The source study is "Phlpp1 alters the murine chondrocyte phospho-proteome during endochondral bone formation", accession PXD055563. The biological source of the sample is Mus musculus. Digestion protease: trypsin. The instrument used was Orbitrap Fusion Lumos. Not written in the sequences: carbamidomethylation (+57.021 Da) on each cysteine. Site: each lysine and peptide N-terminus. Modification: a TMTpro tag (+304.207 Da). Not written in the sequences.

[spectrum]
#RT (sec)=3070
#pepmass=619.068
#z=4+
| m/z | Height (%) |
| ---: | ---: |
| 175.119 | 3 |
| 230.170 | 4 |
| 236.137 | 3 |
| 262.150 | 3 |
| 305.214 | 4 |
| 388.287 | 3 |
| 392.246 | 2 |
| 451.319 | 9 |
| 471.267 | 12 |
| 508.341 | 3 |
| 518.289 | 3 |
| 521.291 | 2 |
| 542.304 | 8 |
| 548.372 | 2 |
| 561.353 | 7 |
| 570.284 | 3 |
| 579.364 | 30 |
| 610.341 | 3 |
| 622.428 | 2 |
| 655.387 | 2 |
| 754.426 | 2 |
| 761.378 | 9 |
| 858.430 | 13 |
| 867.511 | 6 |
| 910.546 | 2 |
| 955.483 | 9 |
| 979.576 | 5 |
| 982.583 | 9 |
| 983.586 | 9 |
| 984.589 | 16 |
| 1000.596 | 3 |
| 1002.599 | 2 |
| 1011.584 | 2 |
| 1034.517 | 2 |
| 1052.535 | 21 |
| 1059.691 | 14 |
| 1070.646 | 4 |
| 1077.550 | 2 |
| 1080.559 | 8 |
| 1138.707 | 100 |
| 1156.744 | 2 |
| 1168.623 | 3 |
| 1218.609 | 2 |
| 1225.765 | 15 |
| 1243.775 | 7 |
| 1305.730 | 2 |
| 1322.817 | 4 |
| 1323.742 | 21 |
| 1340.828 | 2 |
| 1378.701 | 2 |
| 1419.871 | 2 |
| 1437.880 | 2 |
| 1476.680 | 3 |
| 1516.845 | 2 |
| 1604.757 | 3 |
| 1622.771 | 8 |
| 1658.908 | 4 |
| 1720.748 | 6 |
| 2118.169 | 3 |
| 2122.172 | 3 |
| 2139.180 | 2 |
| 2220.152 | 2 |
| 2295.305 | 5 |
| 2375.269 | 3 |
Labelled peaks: 175.119 (y1+ +R), 262.150 (y2+ +S), 761.378 (y7+), 858.430 (y8+ +P), 955.483 (y9+ +P), 1052.535 (y10+ +P), 1034.517 (y10-H2O+), 1218.609 (y12-H3PO4+), 1059.691 (b4-H3PO4+), 1156.744 (b5-H3PO4+), 1323.742 (b6-H3PO4+), 305.214 (cleaved tag)
Top hit: RKPS(+79.97)PS(+79.97)PPPPTATESR - near certain
Mods: phosphorylation on S4 and phosphorylation on S6
Share of listed intensity explained: 22%
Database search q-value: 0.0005
From protein: SWI/SNF complex subunit SMARCC1 (Smarcc1, P97496)
Protein positions: 324-339
Precursor neutral mass: 2472.243 Da
Stretches of unproven order: R1-S6, P10-E14